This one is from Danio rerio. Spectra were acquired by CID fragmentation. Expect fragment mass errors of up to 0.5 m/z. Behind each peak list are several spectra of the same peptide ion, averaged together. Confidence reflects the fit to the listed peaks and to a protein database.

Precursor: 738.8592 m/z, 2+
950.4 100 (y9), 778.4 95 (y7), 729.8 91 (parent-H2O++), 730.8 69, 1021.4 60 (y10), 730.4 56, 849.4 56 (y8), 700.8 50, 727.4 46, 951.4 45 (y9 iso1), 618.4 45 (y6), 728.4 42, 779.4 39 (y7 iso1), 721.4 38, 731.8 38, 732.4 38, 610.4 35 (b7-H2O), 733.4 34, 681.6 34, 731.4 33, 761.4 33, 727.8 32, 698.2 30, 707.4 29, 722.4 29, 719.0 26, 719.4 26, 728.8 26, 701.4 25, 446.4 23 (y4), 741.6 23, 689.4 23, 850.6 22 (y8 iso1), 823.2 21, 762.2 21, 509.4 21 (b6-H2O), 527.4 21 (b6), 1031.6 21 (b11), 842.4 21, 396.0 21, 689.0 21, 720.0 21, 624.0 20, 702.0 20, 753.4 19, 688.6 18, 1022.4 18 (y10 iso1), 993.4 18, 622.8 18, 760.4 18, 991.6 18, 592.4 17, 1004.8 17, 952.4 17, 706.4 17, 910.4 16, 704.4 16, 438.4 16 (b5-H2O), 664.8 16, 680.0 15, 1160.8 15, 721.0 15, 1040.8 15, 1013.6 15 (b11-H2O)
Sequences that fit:
1) LTGALATAC[+57.0215]GDDGVR (prob. 90%)
Chemical formula: C59H101N19O23S
Calculated mass: 1475.7038 Da
Share of listed intensity explained: 37%
Protein match: Probable cytosolic iron-sulfur protein assembly protein ciao1 (ciao1, Q6P0D9)
Location: 257-271
Species: Danio rerio